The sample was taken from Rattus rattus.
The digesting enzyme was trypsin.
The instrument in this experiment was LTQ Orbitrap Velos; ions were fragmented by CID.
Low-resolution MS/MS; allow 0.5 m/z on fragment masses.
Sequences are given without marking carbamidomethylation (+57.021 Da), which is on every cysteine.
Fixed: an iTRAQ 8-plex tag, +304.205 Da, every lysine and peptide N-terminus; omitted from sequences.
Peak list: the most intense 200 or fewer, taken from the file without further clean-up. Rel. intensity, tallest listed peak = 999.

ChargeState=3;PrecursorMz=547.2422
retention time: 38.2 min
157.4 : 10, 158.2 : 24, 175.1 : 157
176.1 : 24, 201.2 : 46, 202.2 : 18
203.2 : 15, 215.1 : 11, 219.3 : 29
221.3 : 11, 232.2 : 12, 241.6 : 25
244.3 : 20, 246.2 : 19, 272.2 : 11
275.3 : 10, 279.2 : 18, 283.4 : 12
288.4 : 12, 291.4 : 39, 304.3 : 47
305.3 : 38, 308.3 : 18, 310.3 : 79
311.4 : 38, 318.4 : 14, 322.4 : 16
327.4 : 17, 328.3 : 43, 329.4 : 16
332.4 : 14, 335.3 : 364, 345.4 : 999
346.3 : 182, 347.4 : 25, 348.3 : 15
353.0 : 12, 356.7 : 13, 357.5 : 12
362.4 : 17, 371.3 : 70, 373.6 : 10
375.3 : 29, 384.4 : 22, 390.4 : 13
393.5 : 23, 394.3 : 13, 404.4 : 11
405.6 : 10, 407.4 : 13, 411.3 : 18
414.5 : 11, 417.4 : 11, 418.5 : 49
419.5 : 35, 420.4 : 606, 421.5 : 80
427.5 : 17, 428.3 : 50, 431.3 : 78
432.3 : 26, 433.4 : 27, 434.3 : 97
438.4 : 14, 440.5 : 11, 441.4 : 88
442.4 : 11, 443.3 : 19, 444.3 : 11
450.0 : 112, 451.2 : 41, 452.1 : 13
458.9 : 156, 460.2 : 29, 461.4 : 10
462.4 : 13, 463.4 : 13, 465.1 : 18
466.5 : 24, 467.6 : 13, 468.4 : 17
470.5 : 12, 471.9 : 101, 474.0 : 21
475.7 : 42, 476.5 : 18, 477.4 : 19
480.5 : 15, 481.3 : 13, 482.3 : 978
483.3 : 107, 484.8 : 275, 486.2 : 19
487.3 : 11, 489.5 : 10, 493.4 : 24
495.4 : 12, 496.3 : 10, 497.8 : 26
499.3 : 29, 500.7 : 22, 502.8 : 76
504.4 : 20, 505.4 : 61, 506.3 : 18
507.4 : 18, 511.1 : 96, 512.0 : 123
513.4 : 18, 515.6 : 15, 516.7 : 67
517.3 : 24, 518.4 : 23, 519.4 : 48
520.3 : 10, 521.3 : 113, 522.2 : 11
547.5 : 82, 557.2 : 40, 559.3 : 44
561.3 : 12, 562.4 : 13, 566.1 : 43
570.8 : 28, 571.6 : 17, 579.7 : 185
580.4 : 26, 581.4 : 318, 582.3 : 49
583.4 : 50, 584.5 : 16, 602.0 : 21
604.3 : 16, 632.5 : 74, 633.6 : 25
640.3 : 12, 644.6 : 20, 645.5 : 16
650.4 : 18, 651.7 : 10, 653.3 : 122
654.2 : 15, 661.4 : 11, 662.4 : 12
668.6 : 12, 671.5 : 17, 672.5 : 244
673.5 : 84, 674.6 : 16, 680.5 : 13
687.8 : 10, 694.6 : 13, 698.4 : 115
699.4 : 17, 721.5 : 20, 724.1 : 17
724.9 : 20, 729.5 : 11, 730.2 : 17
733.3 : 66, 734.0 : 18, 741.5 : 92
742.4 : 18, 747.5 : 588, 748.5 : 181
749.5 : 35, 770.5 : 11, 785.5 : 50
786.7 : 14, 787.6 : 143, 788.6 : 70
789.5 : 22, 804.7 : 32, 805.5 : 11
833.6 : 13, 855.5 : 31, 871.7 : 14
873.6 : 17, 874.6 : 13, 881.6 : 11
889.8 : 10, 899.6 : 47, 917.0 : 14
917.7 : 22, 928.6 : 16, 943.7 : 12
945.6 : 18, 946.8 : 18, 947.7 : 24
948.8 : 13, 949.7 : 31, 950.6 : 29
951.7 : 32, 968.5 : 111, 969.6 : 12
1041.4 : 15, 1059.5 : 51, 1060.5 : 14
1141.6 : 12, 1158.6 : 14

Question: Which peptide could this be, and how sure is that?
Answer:
1. DYDSNCVFCR, probability 99%

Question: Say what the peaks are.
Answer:
m/z 158.2: y1-NH3
m/z 175.1: y1
m/z 335.3: y2
m/z 371.3: y5^2
m/z 420.4: b1
m/z 421.5: b1 isotope
m/z 428.3: y6^2
m/z 441.4: b5-H2O^2
m/z 471.9: y7^2
m/z 482.3: y3
m/z 483.3: y3 isotope
m/z 521.3: b6-H2O^2
m/z 579.7: b7^2
m/z 581.4: y4
m/z 582.3: y4 isotope
m/z 583.4: b2
m/z 584.5: b2 isotope
m/z 653.3: b8^2
m/z 698.4: b3
m/z 699.4: b3 isotope
m/z 741.5: y5
m/z 742.4: y5 isotope
m/z 785.5: b4
m/z 786.7: b4 isotope
m/z 855.5: y6
m/z 899.6: b5
m/z 1059.5: b6
m/z 1060.5: b6 isotope

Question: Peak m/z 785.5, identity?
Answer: m/z 785.5 is b4: the first 4 residues (DYDS), charge 1+.

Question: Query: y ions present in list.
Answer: y1, y2, y3, y4, y5, y6 and y7.

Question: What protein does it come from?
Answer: Adenosine 5'-monophosphoramidase HINT3 (Hint3, Q8K3P7, Rattus norvegicus), residues 36 to 45.

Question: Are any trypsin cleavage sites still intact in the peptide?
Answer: No missed cleavages.